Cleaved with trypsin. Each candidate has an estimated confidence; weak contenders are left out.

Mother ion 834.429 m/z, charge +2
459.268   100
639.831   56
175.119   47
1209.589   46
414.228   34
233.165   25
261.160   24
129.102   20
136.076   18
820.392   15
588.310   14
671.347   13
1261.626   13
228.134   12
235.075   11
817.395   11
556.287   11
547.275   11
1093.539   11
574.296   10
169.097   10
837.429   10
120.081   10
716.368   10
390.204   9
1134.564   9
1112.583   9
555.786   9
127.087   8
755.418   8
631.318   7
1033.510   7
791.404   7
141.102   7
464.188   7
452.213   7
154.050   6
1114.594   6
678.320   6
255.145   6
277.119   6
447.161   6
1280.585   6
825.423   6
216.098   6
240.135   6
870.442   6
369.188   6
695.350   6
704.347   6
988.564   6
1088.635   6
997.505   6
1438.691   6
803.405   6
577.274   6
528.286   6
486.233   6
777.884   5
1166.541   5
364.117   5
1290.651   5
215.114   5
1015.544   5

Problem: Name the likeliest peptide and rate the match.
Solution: IFEPAPADRPN[Deamidated]GAVGR
Match probability: 99%

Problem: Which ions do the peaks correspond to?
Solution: y1 175.12, y5 459.27, y6 574.30, y7 671.35, y8^2 414.23, y11^2 555.79, y13^2 639.83, y14^2 704.35, y15^2 777.88, b2 261.16, b3 390.20, b9 997.51, b11 1209.59, y2-NH3 215.11, y11-NH3 1093.54, y11-NH3^2 547.28, y13-NH3 1261.63, y13-NH3^2 631.32, y14-H2O^2 695.35, a2 233.17, precursor-H2O^2 825.42, int. PA-CO 141.10, int. PA 169.10, int. GAV 228.13, int. APA 240.14, int. FE 277.12, int. DRP 369.19, int. PAPAD 452.21, immonium F 120.08, y11^2 iso1 556.29

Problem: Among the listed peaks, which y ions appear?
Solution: y1, y5, y6, y7, y8, y11, y13, y14 and y15.